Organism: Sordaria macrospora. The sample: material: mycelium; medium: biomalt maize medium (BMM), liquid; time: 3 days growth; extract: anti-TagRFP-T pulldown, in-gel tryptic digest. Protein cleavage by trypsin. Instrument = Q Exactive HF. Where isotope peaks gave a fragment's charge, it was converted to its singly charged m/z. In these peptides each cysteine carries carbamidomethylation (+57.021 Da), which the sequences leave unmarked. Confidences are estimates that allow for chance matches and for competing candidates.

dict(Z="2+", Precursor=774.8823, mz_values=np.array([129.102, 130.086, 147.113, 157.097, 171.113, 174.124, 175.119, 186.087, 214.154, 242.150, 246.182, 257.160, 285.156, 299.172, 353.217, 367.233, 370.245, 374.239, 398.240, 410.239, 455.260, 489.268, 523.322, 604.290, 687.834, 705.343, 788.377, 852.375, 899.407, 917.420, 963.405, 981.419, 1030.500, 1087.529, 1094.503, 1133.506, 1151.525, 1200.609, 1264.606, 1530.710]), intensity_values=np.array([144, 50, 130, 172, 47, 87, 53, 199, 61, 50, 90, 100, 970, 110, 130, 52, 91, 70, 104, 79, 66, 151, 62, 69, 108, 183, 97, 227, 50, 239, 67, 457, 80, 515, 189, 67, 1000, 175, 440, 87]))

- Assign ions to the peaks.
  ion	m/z
y(1)+ +K	147.113
y(2)+ +V	246.182
y(3)+ +Q	374.239
y(4)+ +D	489.268
y(5)+ +D	604.290
y(6)+ +T	705.343
y(7)+ +M(+15.99)	852.375
y(8)+ +E	981.419
y(9)+ +L	1094.503
y(10)+ +G	1151.525
y(11)+ +L	1264.606
b(2)+ +VG	157.097
b(3)+ +Q	285.156
b(4)+ +L	398.240
b(5)+ +G	455.260
y(1)-NH3+	130.086
y(7)-CH4SO+	788.377
y(8)-CH4SO+	917.420
y(8)-H2O+	963.405
y(9)-CH4SO+	1030.500
y(10)-CH4SO+	1087.529
y(10)-H2O+	1133.506
y(11)-CH4SO+	1200.609
y(12)-H2O++	687.834
a(2)+	129.102
a(3)+	257.160
a(4)+	370.245
int LG	171.113
int GQ	186.087
int QL-CO	214.154
int QL	242.150
int GQL	299.172

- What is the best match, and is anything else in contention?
  VGQLGLEM(+15.99)TDDQVK
Estimated probability: 99%

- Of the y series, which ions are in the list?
  y1, y2, y3, y4, y5, y6, y7, y8, y9, y10 and y11.

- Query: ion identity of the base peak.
  The ion observed at m/z 1151.525 is y(10)+. It represents the last 10 residues (GLEMTDDQVK), charge 1+.

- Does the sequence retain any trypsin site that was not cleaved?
  None were missed.

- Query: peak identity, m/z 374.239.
  m/z 374.239: y(3)+, the last 3 residues (QVK), charge 1+.